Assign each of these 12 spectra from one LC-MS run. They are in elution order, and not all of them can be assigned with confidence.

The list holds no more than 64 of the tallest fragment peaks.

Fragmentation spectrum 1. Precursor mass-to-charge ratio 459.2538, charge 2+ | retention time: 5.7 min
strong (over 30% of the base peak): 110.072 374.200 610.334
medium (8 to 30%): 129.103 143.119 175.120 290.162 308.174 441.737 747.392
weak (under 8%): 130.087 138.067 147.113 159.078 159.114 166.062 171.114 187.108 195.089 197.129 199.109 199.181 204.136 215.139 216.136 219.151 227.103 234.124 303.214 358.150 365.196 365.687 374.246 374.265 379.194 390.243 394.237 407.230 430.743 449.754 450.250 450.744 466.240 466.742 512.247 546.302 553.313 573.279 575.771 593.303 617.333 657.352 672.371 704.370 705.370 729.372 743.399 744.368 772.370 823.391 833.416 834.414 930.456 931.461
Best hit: GIHGYSKR (high, 99%)
PTMs: none | Elemental formula: C40H64N14O11 | Theoretical neutral mass: 916.4879 Da | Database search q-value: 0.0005
What each peak is:
y(1)+: 175.120
y(2)+: 303.214
y(4)+: 553.313
y(5)+: 610.334
y(6)+: 747.392
y(6)++: 374.200
y(7)++: 430.743
b(2)+: 171.114
b(3)+: 308.174
b(4)+: 365.196
y(5)-NH3+: 593.303
y(6)-NH3++: 365.687
b(3)-H2O+: 290.162
a(2)+: 143.119
parent-H2O++: 450.250
parent-NH3++: 450.744
internal HG: 195.089
internal SK: 216.136
internal HGY: 358.150
immonium H: 110.072

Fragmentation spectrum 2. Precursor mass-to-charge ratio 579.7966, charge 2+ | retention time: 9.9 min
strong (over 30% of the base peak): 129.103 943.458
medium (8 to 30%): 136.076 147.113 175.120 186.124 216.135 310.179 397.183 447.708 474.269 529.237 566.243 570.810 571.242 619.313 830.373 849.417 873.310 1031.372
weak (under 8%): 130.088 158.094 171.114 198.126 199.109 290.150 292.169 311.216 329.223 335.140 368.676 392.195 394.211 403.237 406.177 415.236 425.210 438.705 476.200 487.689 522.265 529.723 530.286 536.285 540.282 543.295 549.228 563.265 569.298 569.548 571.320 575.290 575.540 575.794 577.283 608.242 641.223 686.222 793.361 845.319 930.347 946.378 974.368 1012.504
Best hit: SKID[-18.0106]GGPPDYK (fairly high, 85%)
PTMs: dehydration on D4 | Elemental formula: C52H79N13O17 | Theoretical neutral mass: 1157.5717 Da | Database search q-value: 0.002
What each peak is:
y(1)+: 147.113
y(2)+: 310.179
y(3)+: 425.210
y(4)+: 522.265
y(5)+: 619.313
y(8)+: 830.373
y(9)+: 943.458
y(10)++: 536.285
b(2)+: 216.135
b(3)+: 329.223
b(6)+: 540.282
b(9)+: 849.417
y(1)-H2O+: 129.103
y(1)-NH3+: 130.088
y(2)-H2O+: 292.169
b(2)-H2O+: 198.126
b(2)-NH3+: 199.109
b(3)-H2O+: 311.216
immonium Y: 136.076

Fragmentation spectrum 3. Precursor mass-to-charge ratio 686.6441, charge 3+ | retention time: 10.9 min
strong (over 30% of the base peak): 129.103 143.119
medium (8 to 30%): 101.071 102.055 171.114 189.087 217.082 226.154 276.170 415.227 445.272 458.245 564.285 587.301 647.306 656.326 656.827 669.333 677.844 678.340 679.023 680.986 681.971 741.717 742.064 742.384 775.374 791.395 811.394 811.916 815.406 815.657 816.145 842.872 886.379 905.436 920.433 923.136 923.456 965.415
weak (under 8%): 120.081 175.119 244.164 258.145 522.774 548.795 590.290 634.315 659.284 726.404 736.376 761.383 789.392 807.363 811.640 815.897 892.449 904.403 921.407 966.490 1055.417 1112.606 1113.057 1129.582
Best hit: GAGTSAEETTQVEQGTGAEGR, carrying a sodium ion in place of a proton (+21.982 Da) at an undetermined site (low, 40%)
What each peak is:
y(1)+: 175.119
y(6)+: 590.290
y(7)+: 647.306
y(8)+: 775.374
y(9)+: 904.403
y(15)++: 807.363
y(16)++: 842.872
y(17)++: 886.379
y(19)++: 965.415
b(11)+: 1055.417
a(2)+: 101.071
immonium E: 102.055

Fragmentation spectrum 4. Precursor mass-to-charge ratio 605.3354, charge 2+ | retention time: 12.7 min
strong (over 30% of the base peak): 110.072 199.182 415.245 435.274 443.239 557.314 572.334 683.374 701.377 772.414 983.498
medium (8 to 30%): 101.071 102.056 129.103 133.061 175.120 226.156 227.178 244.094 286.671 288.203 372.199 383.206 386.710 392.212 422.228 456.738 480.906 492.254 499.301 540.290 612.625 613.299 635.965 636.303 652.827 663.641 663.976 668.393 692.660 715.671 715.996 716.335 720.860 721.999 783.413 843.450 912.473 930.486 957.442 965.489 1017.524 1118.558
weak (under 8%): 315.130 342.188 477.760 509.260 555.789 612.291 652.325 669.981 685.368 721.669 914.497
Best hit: IIAET[-18.0106]SNPNLR (low, 55%); alternatively IIAETS[-18.0106]NPNLR (very low, 35%)
What each peak is (top candidate):
y(1)+: 175.120
y(2)+: 288.203
y(4)+: 499.301
y(7)+: 783.413
y(7)++: 392.212
y(8)+: 912.473
y(8)++: 456.738
y(9)+: 983.498
y(9)++: 492.254
b(2)+: 227.178
y(7)-H2O++: 383.206
y(9)-H2O+: 965.489
y(10)-NH3++: 540.290
b(10)-H2O+: 1017.524
a(2)+: 199.182
immonium E: 102.056

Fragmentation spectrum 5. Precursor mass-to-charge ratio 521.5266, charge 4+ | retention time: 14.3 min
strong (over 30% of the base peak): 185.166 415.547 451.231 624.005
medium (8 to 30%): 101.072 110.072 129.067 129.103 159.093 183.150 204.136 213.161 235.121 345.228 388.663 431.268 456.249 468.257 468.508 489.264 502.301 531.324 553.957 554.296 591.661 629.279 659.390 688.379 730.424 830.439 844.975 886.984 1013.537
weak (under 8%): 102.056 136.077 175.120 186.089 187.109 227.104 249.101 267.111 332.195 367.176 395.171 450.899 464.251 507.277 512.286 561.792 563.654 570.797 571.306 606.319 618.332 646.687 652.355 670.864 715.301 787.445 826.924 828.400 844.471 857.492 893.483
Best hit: GAEHPHLAQ[+0.9840]KPEVWAVQGK (medium, 65%); alternatively GAEHPHLAQKPEVWAVQGK with an M+1 precursor (very low, 25%)
What each peak is (top candidate):
y(2)+: 204.136
y(3)+: 332.195
y(4)+: 431.268
y(5)+: 502.301
y(6)+: 688.379
y(7)+: 787.445
y(9)+: 1013.537
y(9)++: 507.277
y(15)++: 844.975
y(15)+++: 563.654
y(17)+++: 652.355
b(2)+: 129.067
b(4)+: 395.171
b(6)+: 629.279
b(15)++: 826.924
y(1)-H2O+: 129.103
y(2)-NH3+: 187.109
a(2)+: 101.072
a(4)+: 367.176
internal HLAQ[+0.9840]: 451.231
immonium E: 102.056
immonium H: 110.072
immonium W: 159.093

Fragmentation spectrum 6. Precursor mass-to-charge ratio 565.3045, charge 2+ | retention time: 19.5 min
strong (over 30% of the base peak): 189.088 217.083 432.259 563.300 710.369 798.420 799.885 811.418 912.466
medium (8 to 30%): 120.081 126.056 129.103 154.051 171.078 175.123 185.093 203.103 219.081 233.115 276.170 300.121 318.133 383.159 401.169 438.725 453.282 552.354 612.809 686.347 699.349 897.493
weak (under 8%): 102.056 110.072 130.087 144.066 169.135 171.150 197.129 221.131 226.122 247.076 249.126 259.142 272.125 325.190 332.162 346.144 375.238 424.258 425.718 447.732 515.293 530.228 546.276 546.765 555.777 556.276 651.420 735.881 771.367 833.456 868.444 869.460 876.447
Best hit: DMVKPGAVVVD (low, 50%)
What each peak is:
y(2)+: 233.115
b(2)+: 247.076
b(3)+: 346.144
b(7)+: 699.349
b(8)+: 798.420
b(9)+: 897.493
a(2)+: 219.081

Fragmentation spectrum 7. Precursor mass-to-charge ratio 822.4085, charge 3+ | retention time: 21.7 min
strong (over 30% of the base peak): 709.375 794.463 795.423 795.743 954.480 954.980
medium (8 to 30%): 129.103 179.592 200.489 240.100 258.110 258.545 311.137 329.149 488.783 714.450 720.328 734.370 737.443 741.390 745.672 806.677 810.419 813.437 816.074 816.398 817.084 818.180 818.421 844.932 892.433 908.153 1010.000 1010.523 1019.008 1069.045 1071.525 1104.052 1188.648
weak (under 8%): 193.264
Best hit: EQAVEPANHHYPDFDGLKQLR with an M+1 precursor (fairly high, 90%)
PTMs: none | Elemental formula: C109H162N32O34 | Theoretical neutral mass: 2463.1931 Da | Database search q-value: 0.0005
What each peak is:
y(6)+: 714.450
y(8)++: 488.783
y(10)+: 1188.648
y(16)++: 954.480
y(17)++: 1019.008
y(19)++: 1104.052
b(2)+: 258.110
b(3)+: 329.149
y(17)-H2O++: 1010.000
b(2)-H2O+: 240.100
b(3)-H2O+: 311.137
parent-H2O+++: 816.074
parent-NH3+++: 816.398
internal PANHHY: 720.328
y(16)++ M+1: 954.980

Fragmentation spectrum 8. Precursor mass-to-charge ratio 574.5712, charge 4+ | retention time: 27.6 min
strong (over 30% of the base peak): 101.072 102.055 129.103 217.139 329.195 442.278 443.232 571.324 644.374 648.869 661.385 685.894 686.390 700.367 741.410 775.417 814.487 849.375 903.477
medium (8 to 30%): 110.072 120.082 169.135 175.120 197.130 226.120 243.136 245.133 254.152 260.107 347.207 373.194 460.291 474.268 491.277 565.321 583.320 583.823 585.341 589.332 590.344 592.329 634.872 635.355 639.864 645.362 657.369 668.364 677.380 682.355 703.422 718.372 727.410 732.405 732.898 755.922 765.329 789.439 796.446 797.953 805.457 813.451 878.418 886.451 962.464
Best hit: RLDSLTKPQGSLGQ[-17.0265]LEEIATR (very low, 35%)
What each peak is:
y(1)+: 175.120
y(3)+: 347.207
y(4)+: 460.291
y(5)+: 589.332
y(6)+: 718.372
b(5)+: 585.341
b(6)+: 686.390
b(7)+: 814.487
b(11)++: 592.329
b(12)++: 648.869
b(13)++: 677.380
b(14)++: 732.898
b(15)++: 789.439
y(3)-H2O+: 329.195
y(4)-H2O+: 442.278
y(5)-H2O+: 571.324
y(6)-H2O+: 700.367
y(7)-H2O+: 813.451
b(11)-H2O++: 583.320
b(11)-NH3++: 583.823
b(12)-H2O++: 639.864
internal PQ: 226.120
internal LE: 243.136
immonium Q: 101.072
immonium E: 102.055

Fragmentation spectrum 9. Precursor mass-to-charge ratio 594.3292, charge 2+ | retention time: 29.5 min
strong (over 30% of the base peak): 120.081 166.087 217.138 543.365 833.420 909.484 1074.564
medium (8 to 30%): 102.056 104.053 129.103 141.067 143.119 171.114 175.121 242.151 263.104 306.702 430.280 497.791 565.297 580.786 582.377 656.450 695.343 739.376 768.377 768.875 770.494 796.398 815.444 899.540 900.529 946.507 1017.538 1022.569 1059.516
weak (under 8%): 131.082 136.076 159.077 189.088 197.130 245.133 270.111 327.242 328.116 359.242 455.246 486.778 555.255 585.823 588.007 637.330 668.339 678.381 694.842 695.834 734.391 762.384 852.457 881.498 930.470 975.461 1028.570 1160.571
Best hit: IGALARPDDIF (high, 99%)
PTMs: none | Elemental formula: C54H86N14O16 | Theoretical neutral mass: 1186.6346 Da | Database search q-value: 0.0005
What each peak is:
y(1)+: 166.087
y(6)+: 762.384
y(7)+: 833.420
y(8)+: 946.507
y(9)+: 1017.538
y(10)+: 1074.564
b(2)+: 171.114
b(3)+: 242.151
b(6)+: 582.377
b(9)+: 909.484
b(9)++: 455.246
b(10)+: 1022.569
a(2)+: 143.119
internal PDD: 328.116
immonium F: 120.081

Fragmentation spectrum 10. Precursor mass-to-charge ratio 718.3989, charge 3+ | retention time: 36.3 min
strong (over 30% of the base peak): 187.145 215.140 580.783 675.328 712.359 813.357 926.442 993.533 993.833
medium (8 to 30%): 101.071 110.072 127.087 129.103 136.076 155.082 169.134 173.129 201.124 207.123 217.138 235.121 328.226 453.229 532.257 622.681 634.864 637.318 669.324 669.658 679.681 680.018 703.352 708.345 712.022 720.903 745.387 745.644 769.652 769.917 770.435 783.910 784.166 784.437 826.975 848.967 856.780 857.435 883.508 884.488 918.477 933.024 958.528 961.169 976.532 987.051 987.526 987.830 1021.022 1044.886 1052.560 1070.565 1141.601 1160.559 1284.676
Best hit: SISPAEWLAWPVRLKDAGR with an M+1 precursor (fairly high, 90%)
PTMs: none | Elemental formula: C99H154N28O26 | Theoretical neutral mass: 2151.1589 Da | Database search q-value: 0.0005
What each peak is:
y(11)++: 634.864
y(13)++: 784.437
y(14)++: 848.967
y(15)++: 884.488
y(16)++: 933.024
y(17)++: 976.532
b(2)+: 201.124
a(2)+: 173.129

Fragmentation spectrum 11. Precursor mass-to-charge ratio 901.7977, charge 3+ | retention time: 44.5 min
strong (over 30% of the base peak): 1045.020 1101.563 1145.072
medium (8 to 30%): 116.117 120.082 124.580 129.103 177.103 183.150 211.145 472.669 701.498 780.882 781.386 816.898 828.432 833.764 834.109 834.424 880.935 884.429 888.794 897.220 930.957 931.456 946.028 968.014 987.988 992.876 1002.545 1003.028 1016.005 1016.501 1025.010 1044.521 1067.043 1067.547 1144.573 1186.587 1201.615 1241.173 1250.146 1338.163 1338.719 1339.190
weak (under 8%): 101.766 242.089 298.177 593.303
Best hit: no peptide assigned

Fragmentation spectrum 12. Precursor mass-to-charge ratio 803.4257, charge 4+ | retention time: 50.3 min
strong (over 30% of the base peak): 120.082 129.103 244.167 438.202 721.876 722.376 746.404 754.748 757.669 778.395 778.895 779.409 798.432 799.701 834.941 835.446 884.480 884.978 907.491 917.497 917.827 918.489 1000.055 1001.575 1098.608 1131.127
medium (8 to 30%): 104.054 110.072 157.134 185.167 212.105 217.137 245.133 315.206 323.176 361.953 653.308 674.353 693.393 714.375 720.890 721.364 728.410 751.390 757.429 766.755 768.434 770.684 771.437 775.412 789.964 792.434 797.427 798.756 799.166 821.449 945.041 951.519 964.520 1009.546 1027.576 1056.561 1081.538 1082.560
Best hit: ALVFSHGFNIHFGQIVPPQDVDVFMVAPK with an M+1 precursor (fairly high, 90%)
PTMs: none | Elemental formula: C152H225N37O38S | Theoretical neutral mass: 3208.6532 Da | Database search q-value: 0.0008
What each peak is:
y(2)+: 244.167
y(3)+: 315.206
y(13)++: 721.876
y(20)+++: 746.404
b(13)++: 714.375
b(14)++: 778.395
b(15)++: 834.941
b(16)++: 884.480
y(1)-H2O+: 129.103
a(2)+: 157.134
immonium M: 104.054
immonium H: 110.072
immonium F: 120.082
y(13)++ M+1: 722.376
b(14)++ M+1: 778.895
b(15)++ M+1: 835.446
b(16)++ M+1: 884.978

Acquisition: The sample originates from Acididesulfobacillus acetoxydans. The sample: strain: DSM 29876; material: cells; medium: anoxic basal medium with glycerol and yeast extract; time: mid-exponential phase; treatment: sulfate as electron acceptor (20 mM sulfate). The peptides result from digestion with trypsin. Spectra were acquired by HCD fragmentation; the instrument was Orbitrap Exploris 480.